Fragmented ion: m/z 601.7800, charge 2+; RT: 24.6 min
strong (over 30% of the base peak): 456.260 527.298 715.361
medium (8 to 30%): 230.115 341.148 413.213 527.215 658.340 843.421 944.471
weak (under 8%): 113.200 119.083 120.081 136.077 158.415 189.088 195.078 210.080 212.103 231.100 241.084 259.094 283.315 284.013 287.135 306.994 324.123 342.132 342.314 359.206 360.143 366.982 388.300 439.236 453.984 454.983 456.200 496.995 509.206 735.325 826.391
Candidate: EETQGMAPPSR (prob. 99%)
PTMs: none
Matched intensity: 83%
Bonds covered: 7 of 10
Protein: HAUS augmin-like complex subunit 8 (HAUS8, Q9BT25)
Residues: 335-345
Species: Homo sapiens
Neutral mass: 1201.545 Da
Annotation:
y4	456.260
y7	715.361
y5	527.298
b5-H2O	527.215
y9	944.471
y8	843.421
y6	658.340
TQ internal	230.115
y8-H2O^2	413.213
b2-H2O	241.084
y3	359.206
b3-H2O	342.132
y8-NH3	826.391
TQG internal	287.135
y4-NH3	439.236
b2	259.094
a2	231.100
b3	360.143
TQ-H2O internal	212.103

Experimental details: The biological material was derived from Homo sapiens. Fragmentation | HCD.